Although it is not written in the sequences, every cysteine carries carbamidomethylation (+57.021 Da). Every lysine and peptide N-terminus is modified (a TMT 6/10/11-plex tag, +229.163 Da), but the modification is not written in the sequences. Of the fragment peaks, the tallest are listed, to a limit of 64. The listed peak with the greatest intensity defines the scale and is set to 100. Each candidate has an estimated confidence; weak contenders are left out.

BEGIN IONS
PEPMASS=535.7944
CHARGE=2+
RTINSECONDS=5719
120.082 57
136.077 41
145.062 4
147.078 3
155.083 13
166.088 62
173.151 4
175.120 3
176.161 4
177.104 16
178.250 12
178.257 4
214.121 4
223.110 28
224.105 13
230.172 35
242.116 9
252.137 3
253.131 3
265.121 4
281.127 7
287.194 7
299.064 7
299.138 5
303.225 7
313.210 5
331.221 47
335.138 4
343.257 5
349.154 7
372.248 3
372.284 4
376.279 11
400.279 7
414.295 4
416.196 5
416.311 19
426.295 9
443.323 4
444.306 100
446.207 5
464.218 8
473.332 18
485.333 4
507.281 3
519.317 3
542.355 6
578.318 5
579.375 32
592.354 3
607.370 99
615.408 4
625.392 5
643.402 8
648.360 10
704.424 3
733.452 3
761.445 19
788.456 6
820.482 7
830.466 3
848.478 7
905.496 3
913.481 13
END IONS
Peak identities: 166.088 y1 | 223.110 y2 | 464.218 y5 | 331.221 b1 | 444.306 b2 | 607.370 b3 | 704.424 b4 | 761.445 b5 | 848.478 b6 | 905.496 b7 | 349.154 y4-H2O | 446.207 y5-H2O | 426.295 b2-H2O | 830.466 b6-H2O | 303.225 a1 | 416.311 a2 | 579.375 a3 | 733.452 a5 | 820.482 a6 | 145.062 internal-GS | 155.083 internal-PG | 224.105 internal-PGS-H2O | 242.116 internal-PGS | 299.138 internal-PGSG | 120.082 immonium F | 136.077 immonium Y | 230.172 tag ion
Call: TLYPGSGF
Certainty: very high
Elemental formula: C48[13C]4H76N9[15N]O14 | Monoisotopic mass: 1069.5647 Da | Share of listed intensity explained: 75% | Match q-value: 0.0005 | Protein match: Histone deacetylase superfamily (Dhaf_2733, B8FWE7) | Measured neutral mass: 1069.574 Da | Termini: one end was not made by the enzyme

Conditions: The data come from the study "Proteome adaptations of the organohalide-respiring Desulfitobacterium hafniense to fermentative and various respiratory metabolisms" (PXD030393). organism=Desulfitobacterium hafniense DCB-2. Sample conditions: strain: DCB-2; material: cells; extract: OFF-Gel peptide fraction; fraction: 06. The peptides result from digestion with trypsin. Spectra were acquired by HCD fragmentation; the instrument was Orbitrap Fusion Lumos.